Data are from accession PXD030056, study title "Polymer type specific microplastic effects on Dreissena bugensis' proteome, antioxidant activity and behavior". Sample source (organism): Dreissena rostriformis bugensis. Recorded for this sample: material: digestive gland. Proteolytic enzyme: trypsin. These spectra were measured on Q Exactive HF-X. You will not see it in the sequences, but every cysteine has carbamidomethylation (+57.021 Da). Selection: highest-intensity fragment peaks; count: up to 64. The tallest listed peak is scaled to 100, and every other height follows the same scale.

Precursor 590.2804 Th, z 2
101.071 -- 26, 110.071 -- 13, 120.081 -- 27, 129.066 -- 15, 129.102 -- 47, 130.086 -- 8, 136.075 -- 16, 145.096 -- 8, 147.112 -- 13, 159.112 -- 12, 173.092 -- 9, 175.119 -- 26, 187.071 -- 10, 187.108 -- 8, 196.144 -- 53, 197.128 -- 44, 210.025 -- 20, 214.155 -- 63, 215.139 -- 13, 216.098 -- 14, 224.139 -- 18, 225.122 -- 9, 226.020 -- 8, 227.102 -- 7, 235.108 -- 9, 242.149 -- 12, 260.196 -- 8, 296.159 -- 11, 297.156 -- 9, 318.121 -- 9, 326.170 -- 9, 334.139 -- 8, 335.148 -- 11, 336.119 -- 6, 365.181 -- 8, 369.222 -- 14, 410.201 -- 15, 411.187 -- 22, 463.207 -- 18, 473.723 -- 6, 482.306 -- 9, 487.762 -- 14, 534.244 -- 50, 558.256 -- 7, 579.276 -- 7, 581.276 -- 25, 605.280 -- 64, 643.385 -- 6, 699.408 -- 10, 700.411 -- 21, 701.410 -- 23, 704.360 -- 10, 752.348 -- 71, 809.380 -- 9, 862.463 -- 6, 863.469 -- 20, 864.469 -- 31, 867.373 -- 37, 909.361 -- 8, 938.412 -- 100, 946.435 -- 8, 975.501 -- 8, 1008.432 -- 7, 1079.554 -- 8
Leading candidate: QIADFAAQCR - secure, 99%
Modifications: only the fixed ones
Precursor error: -3.4 ppm
Matched intensity: 52%
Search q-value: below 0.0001
Protein match: Hcy-binding domain-containing protein (DPMN_160246, A0A9D4INK9)
Neutral mass: 1178.546 Da
Residues whose order the peaks leave open: Q1-I2
Assigned peaks: 175.119 y1 +R; 335.148 y2 +C; 463.207 y3 +Q; 534.244 y4 +A; 605.280 y5 +A; 752.348 y6 +F; 867.373 y7 +D; 938.412 y8 +A; 242.149 b2 +QI; 318.121 y2-NH3; 224.139 b2-H2O; 225.122 b2-NH3; 296.159 b3-NH3; 410.201 b4-H2O; 411.187 b4-NH3; 558.256 b5-NH3; 101.071 a1; 214.155 a2; 581.276 p-H2O++; 187.071 internal-AD; 334.139 internal-ADF; 120.081 Imm-F